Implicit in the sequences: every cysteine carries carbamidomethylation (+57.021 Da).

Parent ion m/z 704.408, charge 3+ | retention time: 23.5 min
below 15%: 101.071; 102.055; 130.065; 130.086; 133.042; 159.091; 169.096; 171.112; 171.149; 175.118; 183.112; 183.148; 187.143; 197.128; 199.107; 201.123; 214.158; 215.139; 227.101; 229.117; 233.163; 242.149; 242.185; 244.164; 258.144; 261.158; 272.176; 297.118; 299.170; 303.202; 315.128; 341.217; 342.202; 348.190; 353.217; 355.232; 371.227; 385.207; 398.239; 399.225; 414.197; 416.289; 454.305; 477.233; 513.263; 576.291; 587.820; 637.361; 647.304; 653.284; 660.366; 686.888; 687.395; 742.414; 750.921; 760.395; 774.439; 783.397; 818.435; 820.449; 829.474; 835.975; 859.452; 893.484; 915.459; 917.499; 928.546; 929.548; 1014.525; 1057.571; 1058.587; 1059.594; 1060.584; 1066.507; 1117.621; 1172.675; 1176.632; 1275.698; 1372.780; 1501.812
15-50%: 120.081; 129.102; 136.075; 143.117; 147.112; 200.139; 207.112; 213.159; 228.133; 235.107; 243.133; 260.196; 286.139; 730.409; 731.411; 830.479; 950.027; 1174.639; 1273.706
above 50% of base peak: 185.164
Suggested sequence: LVLDGIQVVGSLVGTREDLK
Match confidence: very strong, 99%
Other candidates: -
PTMs: none; Elemental formula: C93H163N25O30; Calculated monoisotopic mass: 2110.1998 Da; Explained intensity: 42%; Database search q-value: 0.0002
Labelled peaks:
y1: 147.112
y2: 260.196
y5: 660.366
y7: 818.435
y8: 917.499
y10: 1117.621
y11: 1174.639
y11++: 587.820
y12: 1273.706
y12++: 637.361
y13: 1372.780
y13++: 686.888
y14++: 750.921
y16++: 835.975
y17++: 893.484
y18++: 950.027
b2: 213.159
y1-H2O: 129.102
y1-NH3: 130.086
y2-H2O: 242.185
y14-NH3++: 742.414
a2: 185.164
int. GSL: 258.144
int. LDG: 286.139
int. GIQ: 299.170
int. IQV: 341.217
int. LVGT: 371.227
int. VLDG: 385.207
int. GIQV: 398.239
int. LDGI: 399.225
int. DGIQ: 414.197
immonium Q: 101.071
immonium E: 102.055
y13++ M+1: 687.395

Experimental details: Protein digestion was performed with trypsin. Instrument: Q Exactive HF (fragmentation by HCD).